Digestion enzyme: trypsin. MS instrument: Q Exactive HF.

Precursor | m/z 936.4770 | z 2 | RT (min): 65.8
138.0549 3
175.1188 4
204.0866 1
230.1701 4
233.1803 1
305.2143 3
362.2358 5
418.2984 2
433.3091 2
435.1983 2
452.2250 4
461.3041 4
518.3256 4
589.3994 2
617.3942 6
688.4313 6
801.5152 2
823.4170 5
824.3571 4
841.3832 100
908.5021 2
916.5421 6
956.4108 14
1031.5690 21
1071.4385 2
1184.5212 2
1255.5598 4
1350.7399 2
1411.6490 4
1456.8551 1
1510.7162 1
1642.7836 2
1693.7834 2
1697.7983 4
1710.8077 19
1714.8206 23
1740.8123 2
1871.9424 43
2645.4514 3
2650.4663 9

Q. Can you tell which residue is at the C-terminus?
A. Arginine, symbol R.

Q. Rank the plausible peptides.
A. [TMTpro]-GVGVALDDPYENYR
Posterior probability: 0.99
Could also be: n/a

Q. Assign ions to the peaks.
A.
- y6, 841.38
- precursor, 1871.94
- b8, 1031.57
- y7, 956.41
- b4, 617.39
- b7, 916.54
- b5, 688.43
- b1, 362.24
- y12, 1411.65
- y6-NH3, 824.36
- b2, 461.30
- y3, 452.23
- b3, 518.33
- y10, 1255.56
- y1, 175.12
- cleaved tag, 305.21
- a4, 589.40
- a2, 433.31
- b6, 801.52
- y9, 1184.52
- y8, 1071.44
- y3-NH3, 435.20
- y13, 1510.72

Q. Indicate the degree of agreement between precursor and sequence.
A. Referenced to the computed m/z of 936.4766, the error is +0.5 ppm.

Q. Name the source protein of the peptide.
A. Calcium homeostasis endoplasmic reticulum protein (Cherp, D3ZAX5), residues 898 to 911.